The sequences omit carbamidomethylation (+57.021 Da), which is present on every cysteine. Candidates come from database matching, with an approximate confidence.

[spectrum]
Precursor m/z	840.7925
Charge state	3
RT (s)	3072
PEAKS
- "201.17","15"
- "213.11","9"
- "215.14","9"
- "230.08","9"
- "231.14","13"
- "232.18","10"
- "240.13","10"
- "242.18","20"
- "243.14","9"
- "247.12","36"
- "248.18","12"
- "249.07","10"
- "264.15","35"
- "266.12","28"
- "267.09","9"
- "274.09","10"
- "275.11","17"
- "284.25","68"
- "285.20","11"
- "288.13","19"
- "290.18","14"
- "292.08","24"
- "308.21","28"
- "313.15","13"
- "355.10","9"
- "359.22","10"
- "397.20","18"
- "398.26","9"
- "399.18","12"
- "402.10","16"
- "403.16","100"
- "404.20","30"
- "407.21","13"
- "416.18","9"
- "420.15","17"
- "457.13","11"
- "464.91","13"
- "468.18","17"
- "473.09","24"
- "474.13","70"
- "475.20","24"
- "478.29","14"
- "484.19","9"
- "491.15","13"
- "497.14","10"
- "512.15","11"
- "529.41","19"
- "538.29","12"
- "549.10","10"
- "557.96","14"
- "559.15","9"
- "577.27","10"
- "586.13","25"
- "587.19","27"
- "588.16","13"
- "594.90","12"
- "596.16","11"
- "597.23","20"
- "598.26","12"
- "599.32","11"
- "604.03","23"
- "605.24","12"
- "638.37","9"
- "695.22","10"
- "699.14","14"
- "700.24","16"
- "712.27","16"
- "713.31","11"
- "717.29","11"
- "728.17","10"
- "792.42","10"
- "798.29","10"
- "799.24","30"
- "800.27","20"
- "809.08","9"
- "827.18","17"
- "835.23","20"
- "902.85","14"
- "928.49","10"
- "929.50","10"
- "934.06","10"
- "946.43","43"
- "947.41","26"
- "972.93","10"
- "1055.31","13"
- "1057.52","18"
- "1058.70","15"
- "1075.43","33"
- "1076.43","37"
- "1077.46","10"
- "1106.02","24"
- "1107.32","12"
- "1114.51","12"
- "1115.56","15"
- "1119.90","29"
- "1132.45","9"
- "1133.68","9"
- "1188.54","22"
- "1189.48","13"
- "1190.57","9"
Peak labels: 290.18 = y2 | 1075.43 = y8 | 308.21 = b3 | 407.21 = b4 | 478.29 = b5 | 577.27 = b6 | 403.16 = b9++ | 1057.52 = y20++ or y8-H2O | 1107.32 = y21++ or b22-H2O++
Suggested sequence: GLHVAVVGATGAVGQQMLK[+70.0419]TLEDR [about even]
Observed mass: 2519.356 Da

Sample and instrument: In terms of species, the sample is from Bacillus subtilis subsp. subtilis NCIB 3610 = ATCC 6051 = DSM 10. Recorded for this sample: strain: NCIB 3610; material: pellicle biofilm cells; time: 28 h. The peptides come from proteins digested with trypsin. Fragmentation technique: HCD. Fragment m/z values are accurate only to about 0.5.